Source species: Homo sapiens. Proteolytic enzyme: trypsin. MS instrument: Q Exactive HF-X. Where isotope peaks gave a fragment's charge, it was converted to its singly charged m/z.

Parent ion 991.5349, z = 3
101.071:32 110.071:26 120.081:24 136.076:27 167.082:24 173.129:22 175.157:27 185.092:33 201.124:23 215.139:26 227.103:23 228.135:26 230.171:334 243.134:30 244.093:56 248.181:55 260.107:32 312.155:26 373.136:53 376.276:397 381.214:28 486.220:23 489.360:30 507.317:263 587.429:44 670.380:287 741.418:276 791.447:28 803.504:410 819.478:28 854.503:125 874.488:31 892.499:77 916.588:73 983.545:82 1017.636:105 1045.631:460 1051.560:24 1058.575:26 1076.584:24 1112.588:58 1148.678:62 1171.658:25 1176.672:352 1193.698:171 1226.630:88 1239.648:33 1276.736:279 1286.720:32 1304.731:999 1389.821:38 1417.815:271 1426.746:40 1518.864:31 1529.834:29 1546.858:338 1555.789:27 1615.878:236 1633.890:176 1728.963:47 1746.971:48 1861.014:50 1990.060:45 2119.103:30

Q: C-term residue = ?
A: Residue: lysine (K).

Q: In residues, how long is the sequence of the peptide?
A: The peptide is 19 residues long.

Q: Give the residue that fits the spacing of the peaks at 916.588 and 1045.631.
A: Spacing 129.043 -> glutamate (E), residue mass 129.043.

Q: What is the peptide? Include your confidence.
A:
- [+229.1629]-K[+229.1629]TDLEMQIESLNEELAYMK[+229.1629]: 99%

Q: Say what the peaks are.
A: [(376.276, "y1"), (507.317, "y2"), (670.380, "y3"), (741.418, "y4"), (854.503, "y5"), (983.545, "y6"), (1112.588, "y7"), (1226.630, "y8"), (1426.746, "y10"), (1555.789, "y11"), (587.429, "b1"), (803.504, "b3"), (916.588, "b4"), (1045.631, "b5"), (1176.672, "b6"), (1304.731, "b7"), (1417.815, "b8"), (1546.858, "b9"), (1633.890, "b10"), (1746.971, "b11"), (1861.014, "b12"), (1990.060, "b13"), (2119.103, "b14"), (1286.720, "b7-H2O"), (1529.834, "b9-NH3"), (1615.878, "b10-H2O"), (1728.963, "b11-H2O"), (1017.636, "a5"), (1148.678, "a6"), (1276.736, "a7"), (1389.821, "a8"), (1518.864, "a9"), (173.129, "int(SL-CO)"), (201.124, "int(SL)"), (215.139, "int(LE-CO)"), (228.135, "int(LN)"), (243.134, "int(LE)"), (244.093, "int(NE)"), (260.107, "int(MQ)"), (373.136, "int(NEE)"), (486.220, "int(LNEE)"), (101.071, "imm Q"), (136.076, "imm Y"), (230.171, "whole tag")]

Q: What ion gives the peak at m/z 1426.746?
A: At m/z 1426.746 the ion is y10, which denotes the last 10 residues (SLNEELAYMK), charge 1+.

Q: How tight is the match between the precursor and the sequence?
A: -0.9 ppm, based on a calculated m/z of 991.5358.

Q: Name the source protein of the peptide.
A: Keratin, type I cytoskeletal 13 (KRT13, P13646), residues 222 to 240.

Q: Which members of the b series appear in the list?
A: b1, b3, b4, b5, b6, b7, b8, b9, b10, b11, b12, b13 and b14.